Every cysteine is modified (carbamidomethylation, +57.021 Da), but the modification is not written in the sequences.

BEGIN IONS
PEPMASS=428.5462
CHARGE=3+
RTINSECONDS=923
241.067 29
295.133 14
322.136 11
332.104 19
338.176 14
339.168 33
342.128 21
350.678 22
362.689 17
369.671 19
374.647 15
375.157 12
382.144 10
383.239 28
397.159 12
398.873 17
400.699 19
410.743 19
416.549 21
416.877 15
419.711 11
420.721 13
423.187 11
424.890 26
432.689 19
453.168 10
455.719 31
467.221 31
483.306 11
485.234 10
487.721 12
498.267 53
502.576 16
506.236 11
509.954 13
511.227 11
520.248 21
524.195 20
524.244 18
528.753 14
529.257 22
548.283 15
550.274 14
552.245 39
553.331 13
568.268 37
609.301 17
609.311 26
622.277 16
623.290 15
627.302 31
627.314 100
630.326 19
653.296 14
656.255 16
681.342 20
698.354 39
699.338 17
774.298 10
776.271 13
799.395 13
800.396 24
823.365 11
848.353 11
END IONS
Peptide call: QVQETAEDHVK
Reliability: almost certain
Also possible: nothing close
Modified residues: none
Elemental formula: C53H86N16O21
Protein match: Tetratricopeptide repeat protein (NEF87_002794, A0ABY6HSM3)
Protein positions: 122-132
Organism: Candidatus Lokiarchaeum
Observed mass: 1282.617 Da
Order not fixed by the main ion series: Q1-V2, Q3-E4, H9-K11
Peak assignments: {"627.314": "y(5)", "498.267": "y(4)", "698.354": "y(6)", "568.268": "b(5)-H2O", "339.168": "b(3)-NH3", "467.221": "b(4)-H2O", "455.719": "y(8)-H2O++", "383.239": "y(3)", "520.248": "y(9)-NH3++", "609.301": "y(5)-H2O", "528.753": "y(9)++", "338.176": "b(3)-H2O", "799.395": "y(7)", "485.234": "b(4)"}

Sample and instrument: Organism of origin: Candidatus Lokiarchaeum ossiferum. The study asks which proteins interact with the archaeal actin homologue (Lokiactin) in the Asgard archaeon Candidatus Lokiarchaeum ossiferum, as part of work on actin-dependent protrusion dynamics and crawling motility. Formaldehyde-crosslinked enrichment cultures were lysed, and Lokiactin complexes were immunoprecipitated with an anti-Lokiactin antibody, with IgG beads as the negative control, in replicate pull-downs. Sample details: material: formaldehyde-crosslinked cell lysate; treatment: IgG beads (control); extract: immunoprecipitation, on-bead digest. The digesting enzyme was trypsin. The peptides were measured on timsTOF HT.